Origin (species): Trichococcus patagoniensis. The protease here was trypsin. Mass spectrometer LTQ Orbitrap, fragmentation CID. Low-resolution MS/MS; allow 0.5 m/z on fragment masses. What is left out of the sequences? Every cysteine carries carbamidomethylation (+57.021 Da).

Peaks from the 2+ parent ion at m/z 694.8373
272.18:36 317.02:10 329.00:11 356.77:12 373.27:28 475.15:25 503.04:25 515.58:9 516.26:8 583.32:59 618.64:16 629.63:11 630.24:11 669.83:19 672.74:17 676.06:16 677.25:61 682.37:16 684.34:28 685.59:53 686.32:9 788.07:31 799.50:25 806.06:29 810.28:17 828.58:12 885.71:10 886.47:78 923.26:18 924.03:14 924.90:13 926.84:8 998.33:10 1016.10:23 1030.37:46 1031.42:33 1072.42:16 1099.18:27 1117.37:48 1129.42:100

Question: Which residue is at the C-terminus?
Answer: R, that is, arginine.

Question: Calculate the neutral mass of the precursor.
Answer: The neutral mass is 1387.660 Da, from (m/z − 1.00728) × 2.

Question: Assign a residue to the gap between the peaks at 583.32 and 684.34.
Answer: Spacing 101.02 -> threonine (T), residue mass 101.05.

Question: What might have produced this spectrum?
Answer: MQGWSDTPLTPR
Match probability: 99%

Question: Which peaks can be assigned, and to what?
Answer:
* 1129.42 = y10
* 886.47 = y8
* 583.32 = y5
* 685.59 = prec-H2O++
* 1117.37 = b10
* 272.18 = y2
* 806.06 = b7
* 684.34 = y6
* 373.27 = y3
* 799.50 = y7
* 475.15 = a4
* 503.04 = b4
* 1072.42 = y9
* 998.33 = b9-H2O
* 317.02 = b3

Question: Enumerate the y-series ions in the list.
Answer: y2, y3, y5, y6, y7, y8, y9 and y10.

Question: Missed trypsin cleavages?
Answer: The peptide contains none.

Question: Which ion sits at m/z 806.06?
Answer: At m/z 806.06 the ion is b7, which denotes the first 7 residues (MQGWSDT), charge 1+.

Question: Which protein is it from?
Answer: Putative phosphoglycerate mutase (C8U37_105174, A0A2T5IN77), residues 23 to 34.